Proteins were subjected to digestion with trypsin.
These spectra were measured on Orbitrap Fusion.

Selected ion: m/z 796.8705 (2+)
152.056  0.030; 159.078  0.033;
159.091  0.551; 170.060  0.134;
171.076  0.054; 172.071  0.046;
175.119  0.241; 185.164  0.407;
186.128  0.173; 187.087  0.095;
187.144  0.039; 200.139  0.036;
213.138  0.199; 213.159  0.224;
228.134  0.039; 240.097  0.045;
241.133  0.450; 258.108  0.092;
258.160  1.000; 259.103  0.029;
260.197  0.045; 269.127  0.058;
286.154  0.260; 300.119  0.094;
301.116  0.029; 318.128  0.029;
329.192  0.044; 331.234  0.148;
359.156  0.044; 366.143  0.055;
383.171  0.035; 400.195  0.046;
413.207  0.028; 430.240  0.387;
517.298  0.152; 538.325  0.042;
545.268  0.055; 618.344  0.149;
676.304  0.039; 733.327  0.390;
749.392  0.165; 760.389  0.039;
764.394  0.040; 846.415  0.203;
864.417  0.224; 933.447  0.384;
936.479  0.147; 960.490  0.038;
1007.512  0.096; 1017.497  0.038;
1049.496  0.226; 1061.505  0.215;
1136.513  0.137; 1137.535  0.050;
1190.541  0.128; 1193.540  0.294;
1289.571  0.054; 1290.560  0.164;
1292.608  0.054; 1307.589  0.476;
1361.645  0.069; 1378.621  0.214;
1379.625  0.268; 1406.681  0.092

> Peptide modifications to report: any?
None.

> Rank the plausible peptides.
WVNGSGQDMTGEALK
P(correct): 99%

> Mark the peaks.
159.078: TG internal, 159.091: W immonium, 172.071: NG internal, 240.097: GEA-H2O internal, 258.108: GEA internal, 258.160: a2, 259.103: NGS internal, 260.197: y2, 286.154: b2, 301.116: GQD internal, 331.234: y3, 359.156: TGEA internal, 383.171: b3-NH3, 400.195: b3, 517.298: y5, 618.344: y6, 749.392: y7, 846.415: y8-H2O, 864.417: y8, 1049.496: y10, 1136.513: y11, 1193.540: y12, 1289.571: y13-H2O, 1290.560: y13-NH3, 1307.589: y13, 1406.681: y14
Likely co-fragmented peptide: LVSTEQSLGMDTGPR [z=2] - 175.119: y1, 213.159: b2, 329.192: y3, 430.240: y4, 545.268: y5, 676.304: y6, 733.327: y7, 933.447: y9, 1061.505: y10, 1190.541: y11, 1378.621: y13